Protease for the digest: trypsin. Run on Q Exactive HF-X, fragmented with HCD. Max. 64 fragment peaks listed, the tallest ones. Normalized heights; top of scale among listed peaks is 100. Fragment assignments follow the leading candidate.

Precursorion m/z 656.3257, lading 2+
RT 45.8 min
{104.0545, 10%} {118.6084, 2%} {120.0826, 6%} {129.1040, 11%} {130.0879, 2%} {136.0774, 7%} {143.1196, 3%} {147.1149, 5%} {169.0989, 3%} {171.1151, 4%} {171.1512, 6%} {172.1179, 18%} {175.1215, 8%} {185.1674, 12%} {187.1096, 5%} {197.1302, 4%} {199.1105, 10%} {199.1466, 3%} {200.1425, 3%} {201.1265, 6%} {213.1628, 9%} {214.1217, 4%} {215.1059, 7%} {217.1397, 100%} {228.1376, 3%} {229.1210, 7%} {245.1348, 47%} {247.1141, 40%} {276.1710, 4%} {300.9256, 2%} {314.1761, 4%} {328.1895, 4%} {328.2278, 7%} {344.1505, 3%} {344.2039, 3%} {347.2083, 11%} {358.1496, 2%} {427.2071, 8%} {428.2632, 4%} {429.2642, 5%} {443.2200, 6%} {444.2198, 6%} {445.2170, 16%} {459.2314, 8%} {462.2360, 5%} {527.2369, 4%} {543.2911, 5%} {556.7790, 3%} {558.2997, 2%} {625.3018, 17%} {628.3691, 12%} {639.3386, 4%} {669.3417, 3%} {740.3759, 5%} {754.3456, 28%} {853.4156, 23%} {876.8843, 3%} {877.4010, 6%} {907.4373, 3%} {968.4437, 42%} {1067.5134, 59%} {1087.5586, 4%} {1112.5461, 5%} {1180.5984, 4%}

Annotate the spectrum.
175.1215 [y1 +R] | 276.1710 [y2 +T] | 347.2083 [y3 +A] | 462.2360 [y4 +D] | 625.3018 [y5 +Y] | 754.3456 [y6 +E] | 853.4156 [y7 +V] | 427.2071 [y7++] | 968.4437 [y8 +D] | 1067.5134 [y9 +V] | 1180.5984 [y10 +I] | 245.1348 [b2 +MI] | 344.2039 [b3 +V] | 459.2314 [b4 +D] | 558.2997 [b5 +V] | 669.3417 [b6-H2O] | 217.1397 [a2] | 185.1674 [int IV-CO] | 187.1096 [int VD-CO] | 201.1265 [int VE-CO] | 213.1628 [int IV] | 215.1059 [int VD] | 229.1210 [int VE] | 314.1761 [int VDV] | 328.1895 [int IVD] | 344.1505 [int DVE] | 443.2200 [int VDVE] | 104.0545 [Imm-M] | 136.0774 [Imm-Y]

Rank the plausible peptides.
MIVDVEYDATR [very high, 99%]

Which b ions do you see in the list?
b2, b3, b4 and b5.